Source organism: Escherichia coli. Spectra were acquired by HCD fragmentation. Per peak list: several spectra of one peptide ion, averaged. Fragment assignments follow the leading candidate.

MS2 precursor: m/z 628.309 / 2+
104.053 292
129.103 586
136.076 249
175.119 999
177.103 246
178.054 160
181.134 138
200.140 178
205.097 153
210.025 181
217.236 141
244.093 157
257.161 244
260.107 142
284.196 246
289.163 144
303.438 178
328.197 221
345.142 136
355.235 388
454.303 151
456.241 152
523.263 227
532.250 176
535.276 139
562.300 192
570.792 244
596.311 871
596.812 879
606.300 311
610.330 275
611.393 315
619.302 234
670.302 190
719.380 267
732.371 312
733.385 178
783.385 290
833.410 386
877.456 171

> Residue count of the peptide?
Its length is 12 residues.

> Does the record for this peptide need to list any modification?
Yes, specifically oxidation on M7.

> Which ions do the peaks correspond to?
imm. M: 104.053
y1: 175.119
b3: 244.093
b4: 345.142
y8^2: 456.241
y5: 523.263
b11-H2O^2: 532.250
y10^2: 535.276
y11^2: 570.792
precursor-CH4SO^2: 596.311
precursor-CH4SO^2 iso1: 596.812
y6-CH4SO: 606.300
precursor-H2O^2: 619.302
y6: 670.302
y7-CH4SO: 719.380
y7: 783.385

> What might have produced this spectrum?
DAGTKLM[+15.9949]GFSGR [0.99]

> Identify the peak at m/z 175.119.
The ion y1 gives the peak at m/z 175.119; it corresponds to the last residue (R), charge 1+.

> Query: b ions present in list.
b3 and b4.